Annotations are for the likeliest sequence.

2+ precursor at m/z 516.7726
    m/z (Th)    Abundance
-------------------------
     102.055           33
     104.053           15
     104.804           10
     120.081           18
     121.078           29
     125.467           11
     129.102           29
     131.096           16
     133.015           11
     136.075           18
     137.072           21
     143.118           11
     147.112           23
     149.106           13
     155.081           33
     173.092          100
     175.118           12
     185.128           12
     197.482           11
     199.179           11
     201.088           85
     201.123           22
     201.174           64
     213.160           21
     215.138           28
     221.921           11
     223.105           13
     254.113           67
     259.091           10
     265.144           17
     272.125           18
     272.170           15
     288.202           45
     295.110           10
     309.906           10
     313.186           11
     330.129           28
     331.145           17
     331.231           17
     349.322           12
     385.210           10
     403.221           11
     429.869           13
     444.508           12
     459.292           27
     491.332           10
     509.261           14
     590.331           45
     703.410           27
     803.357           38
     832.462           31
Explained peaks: y1 147.112, y3 331.231, y5 459.292, y6 590.331, y7 703.410, y8 832.462, b2 201.088, b3 330.129, y1-H2O 129.102, a2 173.092, int(GAAI) 313.186, int(MGAA) 331.145, immonium E 102.055, immonium M 104.053
Candidate sequences: {"AEEIMGAAIK": "99%"}
PTMs: none
Precursor mass error: -1.4 ppm
Backbone bonds with an ion: 6 of 9
Measured neutral mass: 1031.531 Da

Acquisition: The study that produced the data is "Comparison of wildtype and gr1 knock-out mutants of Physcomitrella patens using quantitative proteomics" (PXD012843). Taxon: Physcomitrium patens. The study asks how loss of the plastid/mitochondrial glutathione reductase GR1 affects the moss proteome and redox balance. Wild-type background (redox sensor line) and gr1 knockout protonema were metabolically labelled with 15N and mixed, under low light or after 1 h of high light, with one label swap per light condition. Experimental condition: material: protonema; treatment: high light; time: 1 h; mixed genotypes: wild type background (plastid roGFP2 sensor line) and gr1 knockout. Proteolysis: trypsin. Spectra were recorded on Q Exactive using HCD fragmentation.